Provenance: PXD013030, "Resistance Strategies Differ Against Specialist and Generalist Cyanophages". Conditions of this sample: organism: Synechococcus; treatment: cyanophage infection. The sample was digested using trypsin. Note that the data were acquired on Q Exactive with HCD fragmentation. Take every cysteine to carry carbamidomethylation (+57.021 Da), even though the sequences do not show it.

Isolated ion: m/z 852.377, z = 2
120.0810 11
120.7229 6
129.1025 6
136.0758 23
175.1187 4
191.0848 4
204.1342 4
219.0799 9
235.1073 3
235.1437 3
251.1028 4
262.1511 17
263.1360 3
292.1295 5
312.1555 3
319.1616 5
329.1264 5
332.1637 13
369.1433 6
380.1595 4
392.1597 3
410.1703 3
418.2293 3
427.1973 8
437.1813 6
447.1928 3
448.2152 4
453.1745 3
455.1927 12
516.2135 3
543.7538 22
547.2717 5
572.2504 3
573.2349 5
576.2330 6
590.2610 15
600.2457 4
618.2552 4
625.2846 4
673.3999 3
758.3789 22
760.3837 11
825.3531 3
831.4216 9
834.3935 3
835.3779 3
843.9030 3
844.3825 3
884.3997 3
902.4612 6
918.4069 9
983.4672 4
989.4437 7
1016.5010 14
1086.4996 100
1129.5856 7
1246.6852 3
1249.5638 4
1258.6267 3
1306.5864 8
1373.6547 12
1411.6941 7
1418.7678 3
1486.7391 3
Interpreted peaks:
175.1187	y1
262.1511	y2
448.2152	y4
758.3789	y7
918.4069	y8
989.4437	y9
1086.4996	y10
543.7538	y10^2
1249.5638	y11
625.2846	y11^2
1306.5864	y12
251.1028	b2
455.1927	b4
618.2552	b5
380.1595	b3-18
437.1813	b4-18
600.2457	b5-18
427.1973	a4
590.2610	a5
235.1073	SF internal
292.1295	SFG internal
329.1264	PAC internal
120.0810	immonium F
136.0758	immonium Y
Matches:
- YSFGYPACPNVADSR, firm
Mods: only the fixed ones
Elemental formula: C75H106N20O24S
Calculated monoisotopic mass: 1702.7410 Da
Explained intensity: 61%
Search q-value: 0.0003
Observed mass: 1702.739 Da